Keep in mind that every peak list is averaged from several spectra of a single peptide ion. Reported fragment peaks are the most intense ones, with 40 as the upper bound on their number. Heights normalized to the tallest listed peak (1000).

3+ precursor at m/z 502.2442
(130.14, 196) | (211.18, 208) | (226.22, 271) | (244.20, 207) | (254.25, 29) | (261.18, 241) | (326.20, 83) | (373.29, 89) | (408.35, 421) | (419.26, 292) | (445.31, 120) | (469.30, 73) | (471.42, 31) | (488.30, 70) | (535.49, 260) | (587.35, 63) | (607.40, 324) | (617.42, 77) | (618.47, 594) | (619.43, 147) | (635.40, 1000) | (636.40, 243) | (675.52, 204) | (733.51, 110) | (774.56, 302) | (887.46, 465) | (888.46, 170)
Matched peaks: 130.14 y_1-NH3, 244.20 y_2-NH3, 261.18 y_2, 408.35 y_3, 419.26 b_3, 488.30 b_4-H2O, 607.40 a_5, 617.42 b_5-H2O, 618.47 y_5, 619.43 y_5 iso1, 635.40 b_5, 636.40 b_5 iso1, 733.51 y_6, 887.46 b_7, 888.46 b_7 iso1
Best hit: RFDSEHDPLFNK (99%)
PTMs: none | Formula: C67H97N19O21 | Residues whose order the peaks leave open: R1-D3, S4-E5, P8-L9, N11-K12

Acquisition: Sample: Zea mays. Fragmentation = HCD. Fragment tolerance: 0.5 m/z.